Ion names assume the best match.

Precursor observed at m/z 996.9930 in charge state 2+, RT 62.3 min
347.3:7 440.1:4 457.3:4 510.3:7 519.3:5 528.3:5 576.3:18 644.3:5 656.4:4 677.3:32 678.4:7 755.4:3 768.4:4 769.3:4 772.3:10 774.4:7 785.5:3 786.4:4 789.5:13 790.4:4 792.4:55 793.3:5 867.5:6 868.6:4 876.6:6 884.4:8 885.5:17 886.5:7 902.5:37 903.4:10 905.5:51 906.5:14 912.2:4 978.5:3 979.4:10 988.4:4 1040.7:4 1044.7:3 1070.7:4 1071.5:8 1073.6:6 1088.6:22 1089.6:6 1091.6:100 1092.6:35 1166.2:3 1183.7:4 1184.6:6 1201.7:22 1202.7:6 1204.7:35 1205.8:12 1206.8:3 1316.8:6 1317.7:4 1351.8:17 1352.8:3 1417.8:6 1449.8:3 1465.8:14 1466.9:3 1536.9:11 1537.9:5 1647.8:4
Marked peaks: {"y3": 347.3, "b5-NH3": 440.1, "b5": 457.3, "b6-H2O": 510.3, "y5": 519.3, "b6": 528.3, "y6": 576.3, "y7": 677.3, "y7 M+1": 678.4, "b8-NH3": 772.3, "y8-H2O": 774.4, "b8": 789.5, "b8 M+1": 790.4, "y8": 792.4, "y8 M+1": 793.3, "y16(2+)": 876.6, "b9-H2O": 884.4, "b9-NH3": 885.5, "b9-NH3 M+1": 886.5, "b9": 902.5, "b9 M+1": 903.4, "y9": 905.5, "y9 M+1": 906.5, "y17(2+)": 912.2, "b10-H2O": 1070.7, "b10-NH3": 1071.5, "y10-H2O": 1073.6, "b10": 1088.6, "b10 M+1": 1089.6, "y10": 1091.6, "y10 M+1": 1092.6, "b11-H2O": 1183.7, "b11-NH3": 1184.6, "b11": 1201.7, "b11 M+1": 1202.7, "y11": 1204.7, "y11 M+1": 1205.8, "b12": 1316.8, "b12 M+1": 1317.7, "y12": 1351.8, "y12 M+1": 1352.8, "b13": 1417.8, "y13": 1465.8, "y13 M+1": 1466.9, "y14": 1536.9, "y14 M+1": 1537.9, "y15-NH3": 1647.8}
Rank 1: VAASQANFIWLDTGGDTAR, probability 99%
Mods: none; Elemental formula: C87H133N25O29; Explained intensity: 90%; Bond coverage: 13 of 18; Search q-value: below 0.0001; Measured neutral mass: 1991.971 Da; Residues whose order the peaks leave open: V1-A2, S4-Q5, G15-D16, T17-R19

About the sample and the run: The sample comes from Cutibacterium granulosum DSM 20700. Proteins were subjected to digestion with trypsin. Instrument used: Orbitrap Fusion Lumos. Fragmentation used: CID. Fragment tolerance: 0.5 m/z.